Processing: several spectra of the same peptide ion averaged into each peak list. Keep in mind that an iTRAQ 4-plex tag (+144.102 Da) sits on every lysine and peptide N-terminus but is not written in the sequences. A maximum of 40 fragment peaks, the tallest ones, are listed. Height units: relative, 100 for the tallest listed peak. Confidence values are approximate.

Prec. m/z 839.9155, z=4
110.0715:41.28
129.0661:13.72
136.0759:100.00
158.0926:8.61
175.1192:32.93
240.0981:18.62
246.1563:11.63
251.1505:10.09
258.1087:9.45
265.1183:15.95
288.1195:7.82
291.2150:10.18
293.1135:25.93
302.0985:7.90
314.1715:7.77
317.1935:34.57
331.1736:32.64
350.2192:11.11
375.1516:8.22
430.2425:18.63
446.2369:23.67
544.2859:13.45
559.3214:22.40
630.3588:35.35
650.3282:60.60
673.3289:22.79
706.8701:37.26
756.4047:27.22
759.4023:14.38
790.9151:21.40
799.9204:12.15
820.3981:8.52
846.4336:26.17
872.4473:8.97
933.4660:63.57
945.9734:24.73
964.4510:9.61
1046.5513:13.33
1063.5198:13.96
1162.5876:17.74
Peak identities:
175.1192	y1 +R
246.1563	y2 +A
317.1935	y3 +A
446.2369	y4 +E
559.3214	y5 +L
630.3588	y6 +A
759.4023	y7 +E
846.4336	y8 +S
933.4660	y9 +S
1046.5513	y10 +I
331.1736	b2 +AD
430.2425	b3 +V
544.2859	b4 +N
673.3289	b5 +E
820.3981	b6 +F
964.4510	b8 +SG
1063.5198	b9 +V
1162.5876	b10 +V
650.3282	b11²⁺ +H
706.8701	b12²⁺ +L
756.4047	b13²⁺ +V
799.9204	b14²⁺ +S
945.9734	b16²⁺ +YE
158.0926	y1-NH3
790.9151	b14-H2O²⁺
872.4473	b15-H2O²⁺
240.0981	internal EQ-H2O
251.1505	internal HL
258.1087	internal EQ
265.1183	internal YE-CO
288.1195	internal SEA
293.1135	internal YE
314.1715	internal EAL
350.2192	internal VHL
375.1516	internal SSEA
110.0715	immonium H
136.0759	immonium Y
Possible peptides:
* ADVNEFSGVVHLVSYEYEQISSEALEAAR (firm)
Calculated mass: 3355.6330 Da; Intensity explained: 96%; Order not fixed by the main ion series: A1-D2, S7-G8, Y15-E16, Y17-Q19

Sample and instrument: The analysed material came from Plasmodium falciparum. The technique used to fragment the peptides was HCD.